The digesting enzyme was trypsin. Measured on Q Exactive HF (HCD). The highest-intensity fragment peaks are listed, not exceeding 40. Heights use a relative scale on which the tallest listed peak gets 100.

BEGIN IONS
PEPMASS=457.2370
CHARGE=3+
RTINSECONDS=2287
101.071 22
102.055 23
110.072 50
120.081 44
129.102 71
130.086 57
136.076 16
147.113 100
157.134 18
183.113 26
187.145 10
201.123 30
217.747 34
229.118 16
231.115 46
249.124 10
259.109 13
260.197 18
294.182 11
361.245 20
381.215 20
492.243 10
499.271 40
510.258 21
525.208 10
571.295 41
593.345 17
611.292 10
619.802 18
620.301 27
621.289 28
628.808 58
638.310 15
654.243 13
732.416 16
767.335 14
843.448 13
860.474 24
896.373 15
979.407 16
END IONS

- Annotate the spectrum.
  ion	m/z
Q immonium	101.07
E immonium	102.06
H immonium	110.07
y1-H2O	129.10
y1-NH3	130.09
y1	147.11
a2	201.12
b2	229.12
y2	260.20
y3	361.25
y8^2+	499.27
y10^2+	571.30
y11-H2O^2+	619.80
y11-NH3^2+	620.30
y11^2+	628.81
y6	732.42
b7	767.34
y7-NH3	843.45
y7	860.47

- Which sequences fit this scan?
  LDGSHQELETLK
Certainty: 99%
Other candidates: none found